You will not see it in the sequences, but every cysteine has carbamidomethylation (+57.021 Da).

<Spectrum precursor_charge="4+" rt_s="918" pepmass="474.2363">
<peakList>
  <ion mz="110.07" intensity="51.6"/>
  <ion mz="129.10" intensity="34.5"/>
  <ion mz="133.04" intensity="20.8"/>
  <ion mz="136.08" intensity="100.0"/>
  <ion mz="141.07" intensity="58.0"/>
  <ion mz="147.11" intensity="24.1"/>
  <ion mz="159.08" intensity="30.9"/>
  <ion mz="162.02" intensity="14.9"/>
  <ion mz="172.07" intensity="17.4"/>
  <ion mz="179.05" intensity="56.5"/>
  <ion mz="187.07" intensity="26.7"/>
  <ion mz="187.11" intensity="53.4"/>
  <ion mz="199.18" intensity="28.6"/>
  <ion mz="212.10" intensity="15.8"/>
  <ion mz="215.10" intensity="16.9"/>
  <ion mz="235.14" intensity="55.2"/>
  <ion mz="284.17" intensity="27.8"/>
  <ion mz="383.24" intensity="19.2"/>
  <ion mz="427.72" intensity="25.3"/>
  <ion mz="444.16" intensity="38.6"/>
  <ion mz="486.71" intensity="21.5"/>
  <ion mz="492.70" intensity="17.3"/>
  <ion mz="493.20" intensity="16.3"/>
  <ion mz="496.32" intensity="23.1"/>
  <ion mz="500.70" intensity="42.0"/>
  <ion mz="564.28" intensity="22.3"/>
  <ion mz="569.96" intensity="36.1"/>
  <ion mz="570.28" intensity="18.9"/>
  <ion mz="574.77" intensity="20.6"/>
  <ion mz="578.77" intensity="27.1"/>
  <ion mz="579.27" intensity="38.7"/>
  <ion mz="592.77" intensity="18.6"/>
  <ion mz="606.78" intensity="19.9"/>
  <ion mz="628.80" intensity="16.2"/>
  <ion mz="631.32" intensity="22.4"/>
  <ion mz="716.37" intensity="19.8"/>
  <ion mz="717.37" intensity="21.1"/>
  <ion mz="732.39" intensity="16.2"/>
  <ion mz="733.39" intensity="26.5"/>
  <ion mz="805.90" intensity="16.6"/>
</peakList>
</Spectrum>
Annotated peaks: y1 +K = 147.11, y2 +H = 284.17, y3 +V = 383.24, y4 +I = 496.32, y16+++ = 569.96, y16++++ = 427.72, b2 +AD = 187.07, y1-H2O = 129.10, a2 = 159.08, internal GGP = 212.10, H immonium = 110.07, C(cam) immonium = 133.04
Likeliest peptide: ADPNTCRGDSGGPLIVHK (high)
Modifications: only the fixed ones
Chemical formula: C78H128N26O27S
Mass error: -0.1 ppm
Bonds covered: 5 of 17
Source protein: Complement factor B (CFB, P00751)
Location: 690-707
Order not fixed by the main ion series: A1-D2, P3-L14

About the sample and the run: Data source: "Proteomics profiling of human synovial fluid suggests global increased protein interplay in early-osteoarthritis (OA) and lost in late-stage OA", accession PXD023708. Sample source (organism): Homo sapiens. The sample: material: synovial fluid; clinical group: knee osteoarthritis. Cleavage enzyme: trypsin. Which instrument and fragmentation? Q Exactive HF-X and HCD.